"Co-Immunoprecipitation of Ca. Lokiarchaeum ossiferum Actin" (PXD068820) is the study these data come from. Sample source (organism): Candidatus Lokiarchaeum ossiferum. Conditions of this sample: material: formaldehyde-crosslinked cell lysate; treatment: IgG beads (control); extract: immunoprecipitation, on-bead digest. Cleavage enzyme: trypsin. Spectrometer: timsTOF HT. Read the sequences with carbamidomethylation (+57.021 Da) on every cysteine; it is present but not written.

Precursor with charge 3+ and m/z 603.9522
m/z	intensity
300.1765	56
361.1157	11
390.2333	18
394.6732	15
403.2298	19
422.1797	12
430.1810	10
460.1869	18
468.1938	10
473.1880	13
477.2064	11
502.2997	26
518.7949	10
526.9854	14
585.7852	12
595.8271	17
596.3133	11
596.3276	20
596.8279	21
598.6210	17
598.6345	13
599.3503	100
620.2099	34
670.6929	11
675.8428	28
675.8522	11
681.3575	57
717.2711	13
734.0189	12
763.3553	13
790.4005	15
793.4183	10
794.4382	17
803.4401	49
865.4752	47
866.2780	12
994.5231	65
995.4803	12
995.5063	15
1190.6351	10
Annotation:
mz,ion
390.2333,y3
681.3575,y5
794.4382,y6
865.4752,y7
994.5231,y8
1190.6351,y10
595.8271,y10^2
675.8428,y11^2
361.1157,b3
460.1869,b4
620.2099,b5
717.2711,b6
596.3276,y10^2+i
596.8279,y10^2+2i
Sequence: CAEVCPVEAIYQDKK
ID confidence: 0.99
Calculated monoisotopic mass: 1808.8437 Da
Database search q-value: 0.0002
From protein: Ferredoxin (NEF87_000082, A0ABY6HLN0)
Protein positions: 57-71
Taxon: Candidatus Lokiarchaeum
Order not shown by the fragments: C1-E3, Y11-Q12, D13-K15